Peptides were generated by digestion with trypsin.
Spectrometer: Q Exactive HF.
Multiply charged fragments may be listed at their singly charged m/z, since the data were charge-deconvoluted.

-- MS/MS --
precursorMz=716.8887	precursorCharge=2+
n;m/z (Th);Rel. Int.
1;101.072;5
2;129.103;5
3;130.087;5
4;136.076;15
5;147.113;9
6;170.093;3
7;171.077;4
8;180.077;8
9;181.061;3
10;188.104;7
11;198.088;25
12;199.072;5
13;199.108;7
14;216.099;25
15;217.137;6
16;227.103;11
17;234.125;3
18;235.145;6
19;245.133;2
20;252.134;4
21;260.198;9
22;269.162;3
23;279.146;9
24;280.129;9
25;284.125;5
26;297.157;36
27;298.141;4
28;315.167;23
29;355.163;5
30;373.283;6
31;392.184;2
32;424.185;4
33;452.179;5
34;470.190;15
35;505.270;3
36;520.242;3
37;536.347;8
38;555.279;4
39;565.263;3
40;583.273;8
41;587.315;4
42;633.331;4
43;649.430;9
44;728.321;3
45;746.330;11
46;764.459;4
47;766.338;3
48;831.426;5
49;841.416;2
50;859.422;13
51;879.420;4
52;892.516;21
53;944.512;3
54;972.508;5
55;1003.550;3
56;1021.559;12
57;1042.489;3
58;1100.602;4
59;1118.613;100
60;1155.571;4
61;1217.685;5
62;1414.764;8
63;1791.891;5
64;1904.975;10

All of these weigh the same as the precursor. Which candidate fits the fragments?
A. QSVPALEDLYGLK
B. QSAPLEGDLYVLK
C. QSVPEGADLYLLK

C; QSVPEGADLYLLK. b and y ions that find a matching peak: 7 for A, 4 for B and 12 for C.

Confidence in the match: 99%
Peak annotations: 147.113 -> y1 +K, 260.198 -> y2 +L, 373.283 -> y3 +L, 536.347 -> y4 +Y, 649.430 -> y5 +L, 764.459 -> y6 +D, 892.516 -> y8 +GA, 1021.559 -> y9 +E, 1118.613 -> y10 +P, 1217.685 -> y11 +V, 216.099 -> b2 +QS, 315.167 -> b3 +V, 129.103 -> y1-H2O, 130.087 -> y1-NH3, 1003.550 -> y9-H2O, 1100.602 -> y10-H2O, 198.088 -> b2-H2O, 199.072 -> b2-NH3, 297.157 -> b3-H2O, 298.141 -> b3-NH3, 766.338 -> b8-H2O, 879.420 -> b9-H2O, 1042.489 -> b10-H2O, 1155.571 -> b11-H2O, 101.072 -> a1, 188.104 -> a2, 199.108 -> internal PE-CO, 227.103 -> internal PE, 284.125 -> internal PEG, 355.163 -> internal PEGA, 392.184 -> internal DLY, 470.190 -> internal PEGAD, 505.270 -> internal DLYL, 583.273 -> internal PEGADL, 136.076 -> immonium Y